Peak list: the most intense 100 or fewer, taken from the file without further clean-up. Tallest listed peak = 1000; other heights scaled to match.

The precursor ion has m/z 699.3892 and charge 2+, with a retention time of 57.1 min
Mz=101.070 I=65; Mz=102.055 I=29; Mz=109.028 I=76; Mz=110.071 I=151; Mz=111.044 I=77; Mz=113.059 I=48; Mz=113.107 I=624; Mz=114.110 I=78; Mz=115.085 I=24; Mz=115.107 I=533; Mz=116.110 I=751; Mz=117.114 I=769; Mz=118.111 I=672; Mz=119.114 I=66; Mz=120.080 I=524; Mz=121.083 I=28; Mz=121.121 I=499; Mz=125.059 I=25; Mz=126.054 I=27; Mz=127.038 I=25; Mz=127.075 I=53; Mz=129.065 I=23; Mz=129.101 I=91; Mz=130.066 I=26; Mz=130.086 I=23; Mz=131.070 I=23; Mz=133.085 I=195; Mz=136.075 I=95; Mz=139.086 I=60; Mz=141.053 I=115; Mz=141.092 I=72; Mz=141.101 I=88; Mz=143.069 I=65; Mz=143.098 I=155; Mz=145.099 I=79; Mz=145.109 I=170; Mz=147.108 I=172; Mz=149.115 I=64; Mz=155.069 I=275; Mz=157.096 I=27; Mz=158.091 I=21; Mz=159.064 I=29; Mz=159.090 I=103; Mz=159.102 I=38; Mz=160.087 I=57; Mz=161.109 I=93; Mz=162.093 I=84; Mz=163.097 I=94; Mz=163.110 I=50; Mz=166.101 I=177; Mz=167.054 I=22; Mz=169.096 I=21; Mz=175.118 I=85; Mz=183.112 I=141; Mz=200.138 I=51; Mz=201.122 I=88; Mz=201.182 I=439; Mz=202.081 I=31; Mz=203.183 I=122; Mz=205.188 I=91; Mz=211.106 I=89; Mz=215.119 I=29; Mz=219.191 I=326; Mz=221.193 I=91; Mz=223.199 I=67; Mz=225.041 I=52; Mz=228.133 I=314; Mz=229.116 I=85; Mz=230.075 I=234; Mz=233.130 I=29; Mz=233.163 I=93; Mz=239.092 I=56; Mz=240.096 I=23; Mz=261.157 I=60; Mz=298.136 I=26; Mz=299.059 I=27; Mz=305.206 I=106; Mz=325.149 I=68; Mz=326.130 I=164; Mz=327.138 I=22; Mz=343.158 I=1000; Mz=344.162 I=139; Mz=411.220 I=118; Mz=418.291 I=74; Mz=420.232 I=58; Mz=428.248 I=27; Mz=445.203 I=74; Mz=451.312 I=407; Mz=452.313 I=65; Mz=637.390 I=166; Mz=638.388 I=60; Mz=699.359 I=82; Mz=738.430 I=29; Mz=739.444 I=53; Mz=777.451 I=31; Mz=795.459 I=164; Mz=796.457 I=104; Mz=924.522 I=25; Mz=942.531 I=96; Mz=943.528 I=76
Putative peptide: LNDLFGTWK[iTRAQ8plex]
Estimated probability: 99%
Could also be: none found
Chemical formula: C59[13C]7H100N15[15N]O17
Explained intensity: 53%
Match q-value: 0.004
Source protein: Large ribosomal subunit protein uL4 (RpL4, P09180)
Protein positions: 263-271
Species: Drosophila melanogaster
Order not shown by the fragments: L1-N2
Matched peaks:
- b3, 343.158
- reporter, 117.114
- reporter, 116.110
- reporter, 118.111
- reporter, 113.107
- reporter, 115.107
- reporter, 121.121
- y1, 451.312
- b2, 228.133
- y2, 637.390
- b3-NH3, 326.130
- y4, 795.459
- b3 M+1, 344.162
- y4 M+1, 796.457
- W immonium, 159.090
- y5, 942.531
- b2-NH3, 211.106
- reporter, 114.110
- y5 M+1, 943.528
- b3-H2O, 325.149
- reporter, 119.114
- y1 M+1, 452.313
- y2 M+1, 638.388
- a2, 200.138
- y4-H2O, 777.451
- y3, 738.430
- y5-H2O, 924.522

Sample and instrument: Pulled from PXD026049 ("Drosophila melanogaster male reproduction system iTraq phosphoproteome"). The biological material was derived from Drosophila melanogaster. The proteins were cleaved with trypsin. Instrument used: Q Exactive HF. Fragmentation used: HCD.